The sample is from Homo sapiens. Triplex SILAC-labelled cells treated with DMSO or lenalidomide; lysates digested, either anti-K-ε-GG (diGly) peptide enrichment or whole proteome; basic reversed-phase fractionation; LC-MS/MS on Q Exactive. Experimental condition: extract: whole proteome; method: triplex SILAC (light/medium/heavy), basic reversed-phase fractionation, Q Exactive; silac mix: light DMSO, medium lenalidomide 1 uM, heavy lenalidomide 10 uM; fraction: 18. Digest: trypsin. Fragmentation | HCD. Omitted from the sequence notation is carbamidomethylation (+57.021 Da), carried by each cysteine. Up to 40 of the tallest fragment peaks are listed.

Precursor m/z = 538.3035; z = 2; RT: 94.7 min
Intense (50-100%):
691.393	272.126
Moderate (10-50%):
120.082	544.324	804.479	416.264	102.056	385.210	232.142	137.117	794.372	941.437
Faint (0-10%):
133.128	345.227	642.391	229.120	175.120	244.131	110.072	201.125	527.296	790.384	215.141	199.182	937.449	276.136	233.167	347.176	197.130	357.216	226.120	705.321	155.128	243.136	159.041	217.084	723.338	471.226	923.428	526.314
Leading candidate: (carb)-DLLFQALGR, 99%
Elemental formula: C48H78N14O14
Precursor mass error: +9.5 ppm
Bonds covered: 8 of 8
Protein: Phenylalanine--tRNA ligase beta subunit (FARSB, Q9NSD9)
Residues: 9-17
Species: Homo sapiens
Order not shown by the fragments: none
Annotation:
175.120,y1
232.142,y2
345.227,y3
416.264,y4
544.324,y5
691.393,y6
804.479,y7
159.041,b1
272.126,b2
385.210,b3
527.296,y5-NH3
244.131,a2
357.216,a3
276.136,int FQ
347.176,int FQA
120.082,F immonium